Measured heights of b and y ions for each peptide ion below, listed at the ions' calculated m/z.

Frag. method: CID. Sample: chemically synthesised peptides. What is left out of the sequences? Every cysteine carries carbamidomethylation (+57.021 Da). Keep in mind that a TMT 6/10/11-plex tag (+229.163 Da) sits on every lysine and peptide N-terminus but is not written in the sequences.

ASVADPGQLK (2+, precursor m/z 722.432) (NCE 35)
301.207 (2) <b1>
376.276 (5) <y1>
388.239 (3) <b2>
443.763 (2) <y6 2+>
487.308 (5) <b3>
489.360 (3) <y2>
558.345 (6) <b4>
617.418 (2) <y3>
673.372 (98) <b5>
674.440 (31) <y4>
771.493 (100) <y5>
886.520 (4) <y6>
955.505 (2) <b8>
957.557 (4) <y7>
1056.625 (1) <y8>
1068.589 (2) <b9>
1143.657 (4) <y9>

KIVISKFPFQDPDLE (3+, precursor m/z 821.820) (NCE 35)
350.760 (2) <b2 2+>
400.294 (6) <b3 2+>
456.836 (6) <b4 2+>
473.224 (10) <y4>
587.428 (2) <b1>
588.251 (4) <y5>
678.981 (21) <b6 2+>
700.512 (4) <b2>
716.310 (2) <y6>
752.515 (60) <b7 2+>
799.581 (2) <b3>
801.042 (10) <b8 2+>
874.576 (8) <b9 2+>
938.605 (38) <b10 2+>
960.431 (12) <y8>
996.118 (100) <b11 2+>
1102.158 (21) <b13 2+>
1107.499 (6) <y9>
1158.700 (4) <b14 2+>

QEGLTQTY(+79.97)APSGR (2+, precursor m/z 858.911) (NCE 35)
319.172 (1) <y3>
358.229 (32) <b1>
416.225 (45) <y4>
487.271 (100) <b2>
530.727 (2) <y9 2+>
544.293 (27) <b3>
587.269 (2) <y10 2+>
615.779 (3) <y11 2+>
657.377 (65) <b4>
730.292 (22) <y6>
758.425 (33) <b5>
831.340 (64) <y7>
886.483 (36) <b6>
959.398 (5) <y8>
987.531 (22) <b7>
1060.446 (57) <y9>
1173.530 (11) <y10>
1230.561 (78) <b8>
1301.598 (60) <b9>
1359.594 (12) <y12>
1398.650 (2) <b10>
1485.682 (3) <b11>
1542.704 (9) <b12>

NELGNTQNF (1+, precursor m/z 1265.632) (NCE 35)
473.256 (33) <b2>
586.340 (43) <b3>
643.361 (20) <b4>
757.404 (54) <b5>
793.384 (4) <y7>
858.452 (39) <b6>
922.427 (2) <y8>
986.510 (72) <b7>
1100.553 (100) <b8>

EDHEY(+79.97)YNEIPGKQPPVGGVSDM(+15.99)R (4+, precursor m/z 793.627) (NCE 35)
322.154 (6) <y2>
370.674 (2) <b4 2+>
467.227 (2) <y9 2+>
474.240 (2) <b2>
492.189 (8) <b5 2+>
515.753 (14) <y10 2+>
524.213 (1) <y4>
557.301 (22) <y14 3+>
573.721 (6) <b6 2+>
594.996 (3) <y15 3+>
611.299 (3) <b3>
623.282 (6) <y5>
630.742 (13) <b7 2+>
671.984 (4) <b12 3+>
676.024 (1) <y17 3+>
680.303 (1) <y6>
695.263 (79) <b8 2+>
714.670 (6) <b13 3+>
730.379 (2) <y18 3+>
737.325 (13) <y7>
740.341 (1) <b4>
747.021 (3) <b14 3+>
751.806 (44) <b9 2+>
758.411 (2) <y12 2+>
779.372 (18) <b15 3+>
786.922 (2) <y13 2+>
828.843 (2) <b11 2+>
835.448 (100) <y14 2+>
836.393 (22) <y8>
850.409 (2) <b18 3+>
883.431 (2) <b19 3+>
891.990 (8) <y15 2+>
900.089 (1) <y21 3+>
933.446 (5) <y9>
938.432 (1) <y22 3+>
950.784 (10) <b21 3+>
956.512 (4) <y16 2+>
983.371 (2) <b5>
999.796 (5) <b22 3+>
1007.472 (7) <b12 2+>
1013.533 (4) <y17 2+>
1030.499 (9) <y10>
1071.501 (24) <b13 2+>
1095.065 (2) <y18 2+>
1146.434 (2) <b6>
1324.644 (2) <b19 2+>
1349.630 (2) <y21 2+>
1502.604 (5) <b9>

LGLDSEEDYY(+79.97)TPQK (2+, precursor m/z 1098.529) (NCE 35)
343.254 (7) <b1>
376.276 (38) <y1>
400.276 (7) <b2>
504.334 (4) <y2>
513.360 (14) <b3>
601.387 (75) <y3>
628.387 (100) <b4>
676.802 (1) <y8 2+>
702.435 (33) <y4>
715.419 (8) <b5>
741.324 (6) <y9 2+>
784.840 (2) <y10 2+>
842.353 (3) <y11 2+>
844.461 (27) <b6>
927.406 (7) <y13 2+>
945.464 (22) <y5>
973.504 (28) <b7>
1088.531 (49) <b8>
1108.528 (42) <y6>
1223.555 (23) <y7>
1251.594 (16) <b9>
1352.597 (6) <y8>
1481.640 (2) <y9>
1494.624 (21) <b10>
1568.672 (62) <y10>
1595.672 (13) <b11>
1683.699 (7) <y11>
1692.724 (1) <b12>
1796.783 (2) <y12>
1820.783 (15) <b13>
1853.804 (6) <y13>

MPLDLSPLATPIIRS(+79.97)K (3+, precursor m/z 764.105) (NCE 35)
350.191 (2) <y3 2+>
361.211 (30) <b1>
376.276 (20) <y1>
406.733 (4) <y4 2+>
458.263 (5) <b2>
463.275 (6) <y5 2+>
511.802 (12) <y6 2+>
543.274 (7) <y2>
562.326 (6) <y7 2+>
571.348 (11) <b3>
597.844 (7) <y8 2+>
654.386 (26) <y9 2+>
686.374 (56) <b4>
699.375 (10) <y3>
702.912 (16) <y10 2+>
746.429 (21) <y11 2+>
799.459 (9) <b5>
802.971 (35) <y12 2+>
812.459 (3) <y4>
860.484 (9) <y13 2+>
874.521 (22) <b14 2+>
886.491 (27) <b6>
917.026 (100) <y14 2+>
925.543 (17) <y5>
958.020 (9) <b15 2+>
965.552 (38) <y15 2+>
983.543 (1) <b7>
1022.596 (15) <y6>
1096.627 (7) <b8>
1123.644 (5) <y7>
1167.665 (7) <b9>
1194.681 (1) <y8>
1268.712 (5) <b10>
1307.765 (2) <y9>
1404.818 (2) <y10>
1478.849 (2) <b12>
1491.850 (1) <y11>

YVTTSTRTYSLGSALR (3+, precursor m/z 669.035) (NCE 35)
288.203 (1) <y2>
359.240 (3) <y3>
393.234 (17) <b1>
446.272 (4) <y4>
492.302 (14) <b2>
503.294 (25) <y5>
519.793 (14) <b7 2+>
562.315 (8) <y10 2+>
570.317 (5) <b8 2+>
593.350 (12) <b3>
612.838 (8) <y11 2+>
616.378 (20) <y6>
651.848 (7) <b9 2+>
656.354 (4) <y12 2+>
694.397 (11) <b4>
695.364 (13) <b10 2+>
703.410 (29) <y7>
706.878 (5) <y13 2+>
751.906 (13) <b11 2+>
757.402 (25) <y14 2+>
780.417 (20) <b12 2+>
781.429 (17) <b5>
806.936 (43) <y15 2+>
823.933 (62) <b13 2+>
859.452 (100) <b14 2+>
866.473 (26) <y8>
882.477 (7) <b6>
915.994 (74) <b15 2+>
967.521 (30) <y9>
1123.622 (3) <y10>

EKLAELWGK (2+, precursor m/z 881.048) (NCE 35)
359.213 (9) <b1>
376.276 (19) <y1>
433.297 (58) <y2>
450.800 (2) <b4 2+>
515.321 (8) <b5 2+>
571.863 (13) <b6 2+>
619.377 (61) <y3>
664.903 (7) <b7 2+>
693.413 (6) <b8 2+>
701.945 (100) <y8 2+>
716.471 (34) <b2>
732.461 (65) <y4>
829.555 (36) <b3>
861.503 (23) <y5>
900.592 (25) <b4>
932.540 (39) <y6>
1029.635 (80) <b5>
1045.624 (27) <y7>
1142.719 (56) <b6>
1328.798 (44) <b7>
1385.819 (18) <b8>
1402.882 (19) <y8>

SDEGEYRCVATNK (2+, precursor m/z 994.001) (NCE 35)
317.202 (1) <b1>
376.276 (5) <y1>
432.229 (18) <b2>
490.319 (5) <y2>
533.754 (2) <b7 2+>
561.272 (7) <b3>
591.366 (8) <y3>
618.293 (4) <b4>
620.837 (16) <y8 2+>
662.403 (11) <y4>
663.303 (2) <b9 2+>
685.358 (1) <y9 2+>
698.822 (2) <b10 2+>
713.869 (21) <y10 2+>
747.336 (19) <b5>
749.346 (1) <b11 2+>
761.472 (6) <y5>
778.390 (100) <y11 2+>
806.367 (9) <b12 2+>
835.904 (5) <y12 2+>
910.399 (3) <b6>
921.503 (13) <y6>
1066.500 (5) <b7>
1077.604 (3) <y7>
1226.531 (1) <b8>
1240.667 (21) <y8>
1325.599 (3) <b9>
1369.710 (1) <y9>
1396.636 (4) <b10>
1426.731 (8) <y10>
1497.684 (2) <b11>
1555.774 (10) <y11>
1611.727 (5) <b12>
1670.801 (1) <y12>

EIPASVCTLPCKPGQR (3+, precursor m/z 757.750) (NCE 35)
303.178 (2) <y2>
359.213 (30) <b1>
360.199 (6) <y3>
407.758 (3) <y5 2+>
457.252 (29) <y4>
472.297 (44) <b2>
487.774 (22) <y6 2+>
536.300 (44) <y7 2+>
569.350 (3) <b3>
592.842 (19) <y8 2+>
640.387 (22) <b4>
643.366 (14) <y9 2+>
723.381 (17) <y10 2+>
727.419 (62) <b5>
772.916 (5) <y11 2+>
814.510 (8) <y5>
816.432 (6) <y12 2+>
826.487 (22) <b6>
851.950 (8) <y13 2+>
900.477 (100) <y14 2+>
907.999 (35) <b12 2+>
956.525 (16) <b13 2+>
974.540 (8) <y6>
985.036 (3) <b14 2+>
986.518 (8) <b7>
1049.065 (44) <b15 2+>
1071.593 (87) <y7>
1087.566 (13) <b8>
1184.677 (10) <y8>
1200.650 (11) <b9>
1285.725 (11) <y9>
1445.755 (5) <y10>
1457.733 (2) <b11>

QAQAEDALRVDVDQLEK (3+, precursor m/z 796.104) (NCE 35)
358.229 (12) <b1>
376.276 (21) <y1>
429.266 (8) <b2>
505.318 (14) <y2>
557.324 (12) <b3>
606.830 (1) <b9 2+>
618.402 (11) <y3>
628.362 (8) <b4>
656.365 (5) <b10 2+>
722.422 (3) <y10 2+>
746.461 (80) <y4>
757.941 (100) <y11 2+>
763.412 (9) <b12 2+>
820.926 (93) <b13 2+>
861.488 (15) <y5>
872.431 (67) <b6>
879.975 (3) <y13 2+>
884.955 (11) <b14 2+>
915.494 (14) <y14 2+>
941.497 (9) <b15 2+>
943.468 (9) <b7>
960.556 (41) <y6>
979.523 (7) <y15 2+>
1006.018 (16) <b16 2+>
1015.042 (46) <y16 2+>
1056.552 (6) <b8>
1075.583 (8) <y7>
1174.652 (7) <y8>
1212.653 (1) <b9>
1426.749 (2) <b11>
1514.874 (1) <y11>
1640.844 (3) <b13>